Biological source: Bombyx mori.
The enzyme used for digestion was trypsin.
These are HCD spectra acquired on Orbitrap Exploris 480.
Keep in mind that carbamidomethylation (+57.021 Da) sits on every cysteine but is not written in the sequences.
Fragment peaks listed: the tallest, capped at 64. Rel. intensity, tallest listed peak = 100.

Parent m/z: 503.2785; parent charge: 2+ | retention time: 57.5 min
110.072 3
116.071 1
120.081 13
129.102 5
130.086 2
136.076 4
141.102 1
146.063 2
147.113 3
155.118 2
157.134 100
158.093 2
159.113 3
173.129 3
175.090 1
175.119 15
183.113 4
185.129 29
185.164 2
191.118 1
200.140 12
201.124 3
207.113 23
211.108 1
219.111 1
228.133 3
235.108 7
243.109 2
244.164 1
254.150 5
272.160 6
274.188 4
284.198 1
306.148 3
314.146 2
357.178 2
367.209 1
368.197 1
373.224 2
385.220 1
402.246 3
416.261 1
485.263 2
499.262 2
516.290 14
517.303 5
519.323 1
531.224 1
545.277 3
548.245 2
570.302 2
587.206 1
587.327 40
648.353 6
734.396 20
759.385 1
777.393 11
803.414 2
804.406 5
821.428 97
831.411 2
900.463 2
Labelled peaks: a2 = 157.134, y7 = 821.428, y5 = 587.327, b2 = 185.129, SF-CO internal = 207.113, y6 = 734.396, y1 = 175.119, y4 = 516.290, Imm-F = 120.081, QV-CO internal = 200.140, SF internal = 235.108, b3 = 272.160, b3-H2O = 254.150, y7-NH3 = 804.406, y2 = 274.188, IS-H2O internal = 183.113, IS internal = 201.124, QV internal = 228.133, SFA internal = 306.148, IS-CO internal = 173.129, y3 = 402.246, y4-NH3 = 499.262, y7-H2O = 803.414, y5-NH3 = 570.302, y1-NH3 = 158.093, NQ internal = 243.109, ANQ internal = 314.146, FA internal = 219.111, y3-NH3 = 385.220, FA-CO internal = 191.118, a3 = 244.164
Sequence: AISFANQVR
Estimated confidence: high, 99%
Also possible: none
Modified residues: none | Chemical formula: C44H72N14O13 | Precursor error: +2.1 ppm | Source protein: Gelsolin-like domain-containing protein (A0A8R2HNI6) | Position in protein: 230-238 | Precursor neutral mass: 1004.542 Da